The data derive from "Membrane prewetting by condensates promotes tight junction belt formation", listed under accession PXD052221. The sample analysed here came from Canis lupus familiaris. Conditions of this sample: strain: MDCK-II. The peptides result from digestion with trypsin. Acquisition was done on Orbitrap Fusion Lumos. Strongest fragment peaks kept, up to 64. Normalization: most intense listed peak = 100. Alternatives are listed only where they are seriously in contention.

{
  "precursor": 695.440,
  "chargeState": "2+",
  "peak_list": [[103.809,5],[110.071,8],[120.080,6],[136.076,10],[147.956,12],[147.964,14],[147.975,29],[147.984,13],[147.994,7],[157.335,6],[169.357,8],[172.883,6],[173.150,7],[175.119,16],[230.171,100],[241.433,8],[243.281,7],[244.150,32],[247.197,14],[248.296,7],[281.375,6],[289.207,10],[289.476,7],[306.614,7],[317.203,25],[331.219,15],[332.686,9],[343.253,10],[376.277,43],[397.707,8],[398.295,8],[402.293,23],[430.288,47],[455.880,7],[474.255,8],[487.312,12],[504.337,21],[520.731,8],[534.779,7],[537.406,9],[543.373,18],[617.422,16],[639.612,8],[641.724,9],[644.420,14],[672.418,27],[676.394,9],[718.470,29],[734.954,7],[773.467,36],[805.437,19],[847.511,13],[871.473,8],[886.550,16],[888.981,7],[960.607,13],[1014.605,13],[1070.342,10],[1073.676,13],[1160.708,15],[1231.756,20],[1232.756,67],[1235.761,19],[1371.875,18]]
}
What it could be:
1. [TMT6plex]-SLLETLGAK[TMT6plex]	0.40
2. [TMT6plex]-SLELTLGAK[TMT6plex]	0.35
Observed mass: 1388.865 Da
Fragment annotation (top candidate):
230.171 intact tag
289.207 a1
317.203 b1
376.277 y1
402.293 a2
430.288 b2
487.312 y3-17
504.337 y3
543.373 b3
617.422 y4
644.420 a4
672.418 b4
718.470 y5
773.467 b5
847.511 y6
886.550 b6
960.607 y7
1014.605 b8
1073.676 y8